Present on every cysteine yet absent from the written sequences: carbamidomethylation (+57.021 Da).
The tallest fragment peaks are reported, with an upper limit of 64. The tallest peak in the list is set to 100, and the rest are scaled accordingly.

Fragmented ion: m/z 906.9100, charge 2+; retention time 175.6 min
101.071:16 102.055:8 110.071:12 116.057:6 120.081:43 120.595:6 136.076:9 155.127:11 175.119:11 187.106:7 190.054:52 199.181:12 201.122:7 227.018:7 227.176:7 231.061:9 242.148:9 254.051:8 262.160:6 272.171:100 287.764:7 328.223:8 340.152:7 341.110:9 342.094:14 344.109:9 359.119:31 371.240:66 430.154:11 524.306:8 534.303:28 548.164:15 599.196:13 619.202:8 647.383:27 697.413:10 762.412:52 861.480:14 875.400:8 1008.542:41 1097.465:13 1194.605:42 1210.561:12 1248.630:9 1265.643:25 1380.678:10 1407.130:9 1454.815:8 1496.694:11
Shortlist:
- (carb)-M(ox)QNDAGEFVDLYVPR | 99%
Modified residues: carbamylation on the N-terminus and oxidation on M1
Calculated monoisotopic mass: 1811.8148 Da
Mass error: -5.2 ppm
Intensity explained: 59%
Backbone bonds with an ion: 11 of 14
Species: Homo sapiens
Precursor neutral mass: 1811.805 Da
Order not shown by the fragments: M1-N3, G6-E7
Identified fragments: immonium Q = 101.07, immonium E = 102.06, immonium F = 120.08, immonium Y = 136.08, y1 = 175.12, y2 = 272.17, y3 = 371.24, y4 = 534.30, b5 = 619.20, y5 = 647.38, y6 = 762.41, y7 = 861.48, y8 = 1008.54, y10 = 1194.61, y11-NH3 = 1248.63, y11 = 1265.64, y12 = 1380.68

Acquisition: The sample derives from Homo sapiens. enzyme=trypsin. Fragmentation | HCD.